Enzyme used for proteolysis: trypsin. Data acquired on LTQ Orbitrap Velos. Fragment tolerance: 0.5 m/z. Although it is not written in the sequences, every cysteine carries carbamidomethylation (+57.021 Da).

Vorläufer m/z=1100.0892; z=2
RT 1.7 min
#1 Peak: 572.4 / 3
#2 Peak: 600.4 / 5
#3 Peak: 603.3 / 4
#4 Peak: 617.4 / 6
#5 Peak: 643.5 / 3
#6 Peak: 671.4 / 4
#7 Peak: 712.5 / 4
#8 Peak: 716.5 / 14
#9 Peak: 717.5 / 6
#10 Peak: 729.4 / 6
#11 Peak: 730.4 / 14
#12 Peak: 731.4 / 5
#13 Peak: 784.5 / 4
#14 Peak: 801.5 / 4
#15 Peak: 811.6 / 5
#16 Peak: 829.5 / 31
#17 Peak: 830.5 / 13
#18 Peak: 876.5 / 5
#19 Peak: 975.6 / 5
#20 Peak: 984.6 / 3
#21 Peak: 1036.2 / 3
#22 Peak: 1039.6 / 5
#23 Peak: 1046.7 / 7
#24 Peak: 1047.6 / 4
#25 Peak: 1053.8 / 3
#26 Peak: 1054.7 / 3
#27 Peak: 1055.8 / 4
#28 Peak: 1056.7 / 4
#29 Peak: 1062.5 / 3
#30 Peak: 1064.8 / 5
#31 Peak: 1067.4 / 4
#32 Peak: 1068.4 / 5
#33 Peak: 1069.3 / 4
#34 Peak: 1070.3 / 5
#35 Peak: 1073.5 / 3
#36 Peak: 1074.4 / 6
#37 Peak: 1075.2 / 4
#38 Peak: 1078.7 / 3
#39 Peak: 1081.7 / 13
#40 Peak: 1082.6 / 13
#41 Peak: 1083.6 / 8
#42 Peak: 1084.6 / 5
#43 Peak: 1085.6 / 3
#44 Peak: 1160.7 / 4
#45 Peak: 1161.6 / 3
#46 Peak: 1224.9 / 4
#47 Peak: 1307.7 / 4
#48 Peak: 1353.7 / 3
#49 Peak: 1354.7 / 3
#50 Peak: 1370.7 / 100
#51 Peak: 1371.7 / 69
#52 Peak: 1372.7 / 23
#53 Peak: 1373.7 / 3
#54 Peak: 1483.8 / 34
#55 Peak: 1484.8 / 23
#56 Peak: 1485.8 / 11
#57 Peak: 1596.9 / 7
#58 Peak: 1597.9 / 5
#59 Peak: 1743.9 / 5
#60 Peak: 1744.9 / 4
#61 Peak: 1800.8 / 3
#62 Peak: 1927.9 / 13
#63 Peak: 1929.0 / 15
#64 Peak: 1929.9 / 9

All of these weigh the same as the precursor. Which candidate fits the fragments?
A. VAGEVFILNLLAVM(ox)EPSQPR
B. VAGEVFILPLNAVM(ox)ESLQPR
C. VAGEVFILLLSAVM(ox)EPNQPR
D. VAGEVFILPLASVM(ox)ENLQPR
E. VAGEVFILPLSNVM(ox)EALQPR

B: VAGEVFILPLNAVM(ox)ESLQPR. Matched b and y fragment ions: 10 for A, 16 for B, 10 for C, 10 for D and 11 for E.

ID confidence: high, 99%
Labelled peaks: 1370.7 is y12, 1371.7 is y12 isotope, 1483.8 is y13, 829.5 is b8, 1484.8 is y13 isotope, 1929.0 is b18 isotope, 716.5 is b7, 1927.9 is b18, 830.5 is b8 isotope, 1046.7 is y9, 1596.9 is y14, 717.5 is b7 isotope, 729.4 is y6, 1743.9 is y15, 876.5 is y7, 1597.9 is y14 isotope, 975.6 is y8, 811.6 is b8-H2O, 1039.6 is b10, 600.4 is y5, 1160.7 is y10, 603.3 is b6, 1744.9 is y15 isotope, 1047.6 is y9 isotope, 712.5 is y6-NH3, 801.5 is a8, 1161.6 is y10 isotope, 1354.7 is y12-NH3 isotope, 1353.7 is y12-NH3